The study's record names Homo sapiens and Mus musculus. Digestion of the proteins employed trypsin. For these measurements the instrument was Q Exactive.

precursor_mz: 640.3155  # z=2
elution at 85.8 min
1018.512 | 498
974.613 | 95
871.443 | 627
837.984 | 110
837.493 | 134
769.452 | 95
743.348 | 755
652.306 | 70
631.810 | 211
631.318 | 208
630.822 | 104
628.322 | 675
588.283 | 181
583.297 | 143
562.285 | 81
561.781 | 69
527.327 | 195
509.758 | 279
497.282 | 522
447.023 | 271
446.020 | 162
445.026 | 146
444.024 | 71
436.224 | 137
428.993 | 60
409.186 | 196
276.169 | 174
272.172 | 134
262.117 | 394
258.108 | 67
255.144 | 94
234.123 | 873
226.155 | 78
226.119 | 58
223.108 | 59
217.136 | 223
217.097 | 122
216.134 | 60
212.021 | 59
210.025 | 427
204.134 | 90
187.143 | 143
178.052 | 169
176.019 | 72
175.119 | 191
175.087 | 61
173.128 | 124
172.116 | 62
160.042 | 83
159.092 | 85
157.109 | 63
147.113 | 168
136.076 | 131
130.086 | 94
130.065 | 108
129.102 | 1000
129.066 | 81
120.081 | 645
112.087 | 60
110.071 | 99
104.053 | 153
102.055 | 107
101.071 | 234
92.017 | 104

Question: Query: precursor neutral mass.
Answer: 1278.616 Da, found by subtracting 1.00728 from the m/z and multiplying the difference by 2.

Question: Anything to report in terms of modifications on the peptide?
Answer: No, nothing to report.

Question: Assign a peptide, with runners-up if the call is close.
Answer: NFFKDMPQPR
ID confidence: 99%

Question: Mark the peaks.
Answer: 101.071 -> Imm-Q; 104.053 -> Imm-M; 112.087 -> Imm-R-NH3; 120.081 -> Imm-F; 157.109 -> y1-H2O+; 175.119 -> y1+; 226.119 -> PQ internal; 234.123 -> a2+; 255.144 -> y2-NH3+; 262.117 -> b2+; 272.172 -> y2+; 276.169 -> FK internal; 409.186 -> b3+; 436.224 -> y7++; 497.282 -> y4+; 509.758 -> y8++; 583.297 -> y9++; 628.322 -> y5+; 652.306 -> b5+; 743.348 -> y6+; 871.443 -> y7+; 1018.512 -> y8+

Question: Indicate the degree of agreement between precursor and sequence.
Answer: The calculated m/z equals 640.3162; accordingly, the error equals -1.2 ppm.

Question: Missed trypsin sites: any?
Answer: 1; cleavage was missed after K4.

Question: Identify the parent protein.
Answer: Enoyl-[acyl-carrier-protein] reductase, mitochondrial (MECR, Q9BV79, Homo sapiens), residues 249 to 258.

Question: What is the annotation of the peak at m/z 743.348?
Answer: mz=743.348; ion=y6+; description=the last 6 residues (DMPQPR), charge 1+